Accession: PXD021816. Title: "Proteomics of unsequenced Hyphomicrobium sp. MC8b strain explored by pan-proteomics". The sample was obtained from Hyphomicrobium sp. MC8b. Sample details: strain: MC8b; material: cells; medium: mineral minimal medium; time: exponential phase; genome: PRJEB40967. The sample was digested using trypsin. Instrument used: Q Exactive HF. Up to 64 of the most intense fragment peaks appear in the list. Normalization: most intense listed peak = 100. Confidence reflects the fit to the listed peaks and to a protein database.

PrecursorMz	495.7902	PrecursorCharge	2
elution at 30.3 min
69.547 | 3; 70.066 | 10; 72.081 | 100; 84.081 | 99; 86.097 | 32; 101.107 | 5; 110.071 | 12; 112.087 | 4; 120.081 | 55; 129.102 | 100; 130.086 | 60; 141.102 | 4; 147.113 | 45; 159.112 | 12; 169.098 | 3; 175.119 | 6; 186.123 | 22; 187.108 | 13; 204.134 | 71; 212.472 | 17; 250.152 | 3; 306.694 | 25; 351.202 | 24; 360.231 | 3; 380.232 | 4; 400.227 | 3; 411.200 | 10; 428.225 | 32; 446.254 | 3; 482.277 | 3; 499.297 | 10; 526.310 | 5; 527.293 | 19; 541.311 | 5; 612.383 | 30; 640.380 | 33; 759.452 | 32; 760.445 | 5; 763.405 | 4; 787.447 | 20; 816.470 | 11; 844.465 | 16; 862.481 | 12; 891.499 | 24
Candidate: VGDRVLFGK (very strong)
PTMs: none; Elemental formula: C45H75N13O12; Theoretical neutral mass: 989.5658 Da; Mass error: +0.0 ppm; Share of listed intensity explained: 87%; Cleavages seen: 7 of 8; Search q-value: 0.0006; Neutral mass: 989.566 Da
Annotation:
- 147.113: y1
- 204.134: y2
- 351.202: y3
- 360.231: y6++
- 891.499: y8
- 446.254: y8++
- 428.225: b4
- 527.293: b5
- 640.380: b6
- 787.447: b7
- 844.465: b8
- 130.086: y1-NH3
- 186.123: y2-H2O
- 187.108: y2-NH3
- 816.470: y7-H2O
- 411.200: b4-NH3
- 129.102: a2
- 400.227: a4
- 499.297: a5
- 612.383: a6
- 759.452: a7
- 72.081: Imm-V
- 84.081: Imm-K-NH3
- 86.097: Imm-L/I
- 101.107: Imm-K
- 112.087: Imm-R-NH3
- 120.081: Imm-F